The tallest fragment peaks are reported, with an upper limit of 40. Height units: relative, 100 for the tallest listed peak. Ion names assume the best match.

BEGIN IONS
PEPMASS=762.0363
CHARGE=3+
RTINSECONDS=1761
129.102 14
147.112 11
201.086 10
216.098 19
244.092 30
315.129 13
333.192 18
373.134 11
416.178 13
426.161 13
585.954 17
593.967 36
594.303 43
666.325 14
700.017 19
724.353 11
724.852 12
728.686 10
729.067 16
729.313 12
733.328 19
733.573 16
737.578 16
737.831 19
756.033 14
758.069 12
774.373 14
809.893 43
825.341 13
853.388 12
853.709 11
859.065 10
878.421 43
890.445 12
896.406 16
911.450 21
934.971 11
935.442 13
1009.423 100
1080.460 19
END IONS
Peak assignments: b5 = 416.178; b7 = 666.325; y20^3 = 700.017; b16-H2O^2 = 724.852; parent-H2O^3 = 756.033; y14^2 = 774.373; y15^2 = 809.893; y16^2 = 878.421; y17^2 = 934.971
Proposed peptide: GETGALHANTSGSPSVREEQRT
Match confidence: about even
Precursor neutral mass: 2283.087 Da

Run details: The analysed material came from Mus musculus. Recorded for this sample: strain: C57BL/10J; extract: SDS lysate, MED FASP LysC and trypsin digest. Digestion of the proteins employed trypsin. MS/MS on Q Exactive HF, fragmentation by HCD.